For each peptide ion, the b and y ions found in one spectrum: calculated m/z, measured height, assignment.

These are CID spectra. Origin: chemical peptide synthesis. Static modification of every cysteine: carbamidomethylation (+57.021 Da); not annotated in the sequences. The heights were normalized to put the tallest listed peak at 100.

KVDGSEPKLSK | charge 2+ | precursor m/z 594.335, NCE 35
(228.171,14) b2
(234.145,18) y2
(244.129,1) b5(2+)
(286.692,3) y5(2+)
(343.198,42) b3
(347.229,14) y3
(357.177,1) b7(2+)
(400.219,2) b4
(421.224,1) b8(2+)
(423.240,9) y8(2+)
(475.324,2) y4
(477.766,9) b9(2+)
(480.753,18) y9(2+)
(487.251,12) b5
(521.282,44) b10(2+)
(530.288,92) y10(2+)
(572.377,92) y5
(616.294,41) b6
(701.419,10) y6
(713.346,2) b7
(788.451,7) y7
(841.441,15) b8
(845.473,93) y8
(954.525,28) b9
(960.500,100) y9
(1041.557,30) b10
(1059.568,57) y10

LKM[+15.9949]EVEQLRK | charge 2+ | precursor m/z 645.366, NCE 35
(242.186,37) b2
(303.214,15) y2
(309.170,2) b5(2+)
(373.691,4) b6(2+)
(389.222,19) b3
(416.298,9) y3
(451.259,8) y7(2+)
(518.264,12) b4
(524.776,100) y8(2+)
(544.357,51) y4
(572.313,34) b9(2+)
(617.333,45) b5
(673.399,45) y5
(746.375,16) b6
(772.468,28) y6
(874.434,7) b7
(901.510,25) y7
(987.518,5) b8
(1048.546,56) y8
(1143.619,7) b9

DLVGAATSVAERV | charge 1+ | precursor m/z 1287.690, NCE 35
(385.208,1) b4
(403.230,1) y3
(456.245,1) b5
(474.267,1) y4
(527.282,1) b6
(573.336,1) y5
(628.330,1) b7
(660.367,1) y6
(715.362,1) b8
(761.415,1) y7
(814.430,1) b9
(832.452,1) y8
(885.468,1) b10
(903.489,2) y9
(960.511,3) y10
(1014.510,1) b11
(1059.579,1) y11
(1170.611,13) b12
(1172.663,100) y12

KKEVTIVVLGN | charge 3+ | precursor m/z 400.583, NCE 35
(129.102,13) b2(2+)
(133.061,19) y1
(190.082,19) y2
(243.158,4) b4(2+)
(257.197,1) b2
(303.166,10) y3
(350.224,5) b6(2+)
(386.240,24) b3
(402.235,1) y4
(449.292,45) b8(2+)
(485.308,9) b4
(501.303,3) y5
(505.834,87) b9(2+)
(534.345,100) b10(2+)
(536.324,6) y10(2+)
(586.356,3) b5
(614.387,1) y6
(699.440,2) b6
(715.435,1) y7
(798.508,2) b7
(814.503,1) y8
(897.577,1) b8
(1010.661,1) b9

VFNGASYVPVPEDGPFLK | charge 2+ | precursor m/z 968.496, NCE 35
(361.187,1) b3
(407.265,1) y3
(418.208,1) b4
(489.246,2) b5
(501.269,1) y9(2+)
(504.318,1) y4
(561.340,5) y5
(576.278,2) b6
(599.329,1) y11(2+)
(676.366,3) y6
(724.377,3) y13(2+)
(739.341,5) b7
(788.406,1) y15(2+)
(805.409,1) y7
(838.409,19) b8
(845.428,1) y16(2+)
(902.462,30) y8
(918.962,1) y17(2+)
(935.462,2) b9
(1001.530,1) y9
(1034.531,10) b10
(1098.583,100) y10
(1131.583,1) b11
(1197.651,19) y11
(1260.626,1) b12
(1360.715,5) y12
(1375.653,1) b13
(1432.674,1) b14
(1447.747,6) y13
(1518.784,1) y14
(1529.727,1) b15
(1575.805,1) y15
(1676.796,1) b16
(1689.848,1) y16
(1789.880,1) b17

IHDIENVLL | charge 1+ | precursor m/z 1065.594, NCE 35
(344.254,1) y3
(366.177,3) b3
(458.297,1) y4
(479.261,3) b4
(587.340,1) y5
(608.304,6) b5
(700.424,1) y6
(722.347,10) b6
(815.451,1) y7
(821.415,100) b7
(934.499,88) b8
(952.510,2) y8

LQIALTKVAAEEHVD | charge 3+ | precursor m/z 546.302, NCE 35
(233.113,1) y2
(242.150,14) b2
(250.111,1) y4(2+)
(350.151,1) y6(2+)
(355.234,5) b3
(370.172,2) y3
(384.753,2) b7(2+)
(385.669,2) y7(2+)
(426.271,3) b4
(434.287,3) b8(2+)
(435.204,3) y8(2+)
(499.215,6) y4
(499.251,6) y9(2+)
(505.324,2) b10(2+)
(539.355,3) b5
(549.775,1) y10(2+)
(569.845,1) b11(2+)
(606.317,11) y11(2+)
(628.257,4) y5
(634.366,2) b12(2+)
(640.403,3) b6
(641.836,22) y12(2+)
(698.378,100) y13(2+)
(699.294,24) y6
(702.896,6) b13(2+)
(752.430,14) b14(2+)
(762.407,6) y14(2+)
(768.498,2) b7
(770.332,7) y7
(867.566,2) b8
(869.400,3) y8
(938.603,1) b9
(997.495,1) y9
(1009.640,1) b10
(1098.543,1) y10
(1138.683,1) b11
(1211.627,1) y11

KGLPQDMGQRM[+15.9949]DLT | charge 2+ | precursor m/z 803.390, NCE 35
(233.150,1) y2
(299.208,3) b3
(348.177,1) y3
(396.261,6) b4
(414.208,5) b8(2+)
(478.237,1) b9(2+)
(484.220,2) y8(2+)
(495.212,1) y4
(524.319,3) b5
(556.287,2) b10(2+)
(629.805,4) b11(2+)
(639.346,11) b6
(651.313,2) y5
(654.290,12) y11(2+)
(687.319,39) b12(2+)
(710.832,5) y12(2+)
(739.342,93) y13(2+)
(743.861,100) b13(2+)
(779.372,6) y6
(827.408,1) b8
(836.393,1) y7
(955.467,2) b9
(967.434,13) y8
(1082.460,4) y9
(1111.568,1) b10
(1210.519,1) y10
(1258.603,1) b11
(1307.572,6) y11
(1373.630,1) b12
(1420.656,1) y12
(1477.677,2) y13

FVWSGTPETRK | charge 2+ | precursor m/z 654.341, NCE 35
(247.144,8) b2
(303.214,2) y2
(315.682,2) y5(2+)
(366.206,1) y6(2+)
(394.717,1) y7(2+)
(404.262,13) y3
(433.223,8) b3
(438.233,4) y8(2+)
(520.255,11) b4
(531.272,100) y9(2+)
(533.304,2) y4
(577.277,3) b5
(580.807,9) y10(2+)
(630.357,61) y5
(678.325,6) b6
(731.405,14) y6
(775.377,1) b7
(788.426,35) y7
(875.458,48) y8
(904.420,3) b8
(1005.468,1) b9
(1061.537,29) y9
(1160.606,1) y10
(1161.569,3) b10